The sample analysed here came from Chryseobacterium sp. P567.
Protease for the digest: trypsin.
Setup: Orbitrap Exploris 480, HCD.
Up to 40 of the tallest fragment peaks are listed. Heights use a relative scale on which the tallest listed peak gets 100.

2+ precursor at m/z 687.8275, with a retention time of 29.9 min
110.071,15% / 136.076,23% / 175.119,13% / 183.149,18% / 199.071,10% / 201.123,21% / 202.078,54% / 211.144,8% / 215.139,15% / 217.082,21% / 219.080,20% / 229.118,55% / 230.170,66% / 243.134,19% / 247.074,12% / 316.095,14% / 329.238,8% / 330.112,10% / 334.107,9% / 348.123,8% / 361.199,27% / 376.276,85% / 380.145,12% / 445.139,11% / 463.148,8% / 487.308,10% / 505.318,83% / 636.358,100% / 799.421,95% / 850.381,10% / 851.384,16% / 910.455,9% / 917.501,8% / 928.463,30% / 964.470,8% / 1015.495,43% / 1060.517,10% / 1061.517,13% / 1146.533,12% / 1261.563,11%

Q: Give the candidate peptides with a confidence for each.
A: IDMSEYMEK[TMT6plex] (confidence 0.99)

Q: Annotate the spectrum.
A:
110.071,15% [unassigned] / 136.076,23% [immonium Y] / 175.119,13% [unassigned] / 183.149,18% [unassigned] / 199.071,10% [internal-SE-H2O] / 201.123,21% [a2+] / 202.078,54% [unassigned] / 211.144,8% [unassigned] / 215.139,15% [unassigned] / 217.082,21% [internal-SE] / 219.080,20% [internal-MS] / 229.118,55% [b2+] / 230.170,66% [whole tag] / 243.134,19% [unassigned] / 247.074,12% [internal-DM] / 316.095,14% [internal-DMS-H2O] / 329.238,8% [unassigned] / 330.112,10% [internal-MSE-H2O] / 334.107,9% [internal-DMS] / 348.123,8% [internal-MSE] / 361.199,27% [unassigned] / 376.276,85% [y1+] / 380.145,12% [internal-SEY] / 445.139,11% [unassigned] / 463.148,8% [internal-DMSE] / 487.308,10% [y2-H2O+] / 505.318,83% [y2+] / 636.358,100% [y3+] / 799.421,95% [y4+] / 850.381,10% [unassigned] / 851.384,16% [unassigned] / 910.455,9% [y5-H2O+] / 917.501,8% [unassigned] / 928.463,30% [y5+] / 964.470,8% [unassigned] / 1015.495,43% [y6+] / 1060.517,10% [unassigned] / 1061.517,13% [unassigned] / 1146.533,12% [y7+] / 1261.563,11% [y8+]

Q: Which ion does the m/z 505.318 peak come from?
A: The peak at m/z 505.318 belongs to y2+, i.e. the last 2 residues (EK), charge 1+.

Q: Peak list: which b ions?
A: b2.

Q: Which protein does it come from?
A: ATP-dependent Clp protease ATP-binding subunit (EG352_15105, A0AAD1DXE3, Chryseobacterium indologenes), residues 594 to 602; number of other genes with the same peptide: 4.

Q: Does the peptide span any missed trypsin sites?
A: No site was missed.